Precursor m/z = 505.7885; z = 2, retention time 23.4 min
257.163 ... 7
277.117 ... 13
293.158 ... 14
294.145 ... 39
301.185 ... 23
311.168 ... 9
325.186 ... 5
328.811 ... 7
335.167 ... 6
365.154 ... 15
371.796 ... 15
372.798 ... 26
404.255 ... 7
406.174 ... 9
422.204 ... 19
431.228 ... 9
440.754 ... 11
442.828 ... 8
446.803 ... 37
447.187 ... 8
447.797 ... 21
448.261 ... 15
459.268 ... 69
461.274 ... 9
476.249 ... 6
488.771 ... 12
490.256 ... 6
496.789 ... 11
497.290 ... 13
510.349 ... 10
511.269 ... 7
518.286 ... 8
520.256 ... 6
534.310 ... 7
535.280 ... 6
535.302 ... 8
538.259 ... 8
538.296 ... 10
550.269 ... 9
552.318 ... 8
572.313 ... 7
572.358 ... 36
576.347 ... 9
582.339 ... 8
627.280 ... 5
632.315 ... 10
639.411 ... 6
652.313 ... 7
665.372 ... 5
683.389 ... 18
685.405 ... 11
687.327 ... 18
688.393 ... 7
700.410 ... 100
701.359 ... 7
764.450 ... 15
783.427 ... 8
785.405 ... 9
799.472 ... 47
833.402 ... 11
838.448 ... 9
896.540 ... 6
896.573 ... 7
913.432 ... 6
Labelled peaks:
mz,ion
459.268,y5
572.358,y6
700.410,y7
799.472,y8
896.540,y9
311.168,b3
552.318,b5
683.389,y7-NH3
293.158,b3-H2O
294.145,b3-NH3
422.204,b4-NH3
534.310,b5-H2O
535.280,b5-NH3
496.789,precursor-H2O(2+)
325.186,int PVQ
497.290,precursor-H2O(2+) isotope
Rank 1: NPVQLGGGIR (99%)
Mods: none
Formula: C43H75N15O13
Theoretical neutral mass: 1009.5669 Da
Bond coverage: 5 of 9
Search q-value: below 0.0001
Protein match: 1-(5-phosphoribosyl)-5-[(5-phosphoribosylamino)methylideneamino] imidazole-4-carboxamide isomerase (hisA, Q57AH4)
Residues: 75-84
Species: Brucella abortus
Observed mass: 1009.562 Da
Stretches of unproven order: G6-R10

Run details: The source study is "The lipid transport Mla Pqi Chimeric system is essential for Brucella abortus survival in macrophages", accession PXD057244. Source species: Brucella abortus. Experimental condition: material: cell lysate; extract: Strep-tag affinity pull-down of MpcA (MagStrep XT beads). The proteins were cleaved with trypsin. Note that the instrument was timsTOF Pro.